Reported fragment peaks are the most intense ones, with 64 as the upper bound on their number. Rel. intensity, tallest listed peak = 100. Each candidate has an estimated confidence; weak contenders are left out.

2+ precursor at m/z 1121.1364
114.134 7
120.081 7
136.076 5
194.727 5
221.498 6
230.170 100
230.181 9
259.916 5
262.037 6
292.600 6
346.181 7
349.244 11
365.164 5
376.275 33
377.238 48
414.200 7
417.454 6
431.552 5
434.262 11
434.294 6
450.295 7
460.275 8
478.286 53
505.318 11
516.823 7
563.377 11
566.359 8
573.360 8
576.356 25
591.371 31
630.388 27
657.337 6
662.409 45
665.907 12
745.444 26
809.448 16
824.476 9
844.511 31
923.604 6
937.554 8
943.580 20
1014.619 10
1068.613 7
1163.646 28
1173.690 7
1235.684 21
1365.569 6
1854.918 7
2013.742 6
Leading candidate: (tmt)-FTIAM(ox)VVAPELFTAEK(tmt) - 99%
PTMs: a TMT 6/10/11-plex tag on the N-terminus, oxidation on M5 and a TMT 6/10/11-plex tag on K16
Mass error: +2.2 ppm
Explained intensity: 73%
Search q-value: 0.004
Protein: Glycogen debranching enzyme (Agl, F8VPN4)
Taxon: Mus musculus
Measured neutral mass: 2240.258 Da
Order not shown by the fragments: V6-A8, P9-E10, F12-T13
Peak identities: 376.275 [y1+] | 505.318 [y2+] | 576.356 [y3+] | 824.476 [y5+] | 937.554 [y6+] | 1163.646 [y8+] | 377.238 [b1+] | 478.286 [b2+] | 591.371 [b3+] | 662.409 [b4+] | 809.448 [b5+] | 460.275 [b2-H2O+] | 573.360 [b3-H2O+] | 745.444 [b5-CH4SO+] | 844.511 [b6-CH4SO+] | 943.580 [b7-CH4SO+] | 1014.619 [b8-CH4SO+] | 349.244 [a1+] | 450.295 [a2+] | 563.377 [a3+] | 346.181 [M(ox)VV internal] | 120.081 [immonium F] | 230.170 [intact tag]

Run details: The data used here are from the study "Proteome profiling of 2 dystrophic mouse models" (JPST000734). Sample: Mus musculus. Conditions of this sample: strain: C57BL/6 background; material: tibialis anterior muscle; health: mixed: healthy and Duchenne muscular dystrophy models; multiplexed genotypes: wild type, mdx, mdx52 (3 mice each); fraction: IEF fraction 58. Proteolytic enzyme: trypsin. The peptide ions were fragmented by HCD; the mass spectrometer was Q Exactive.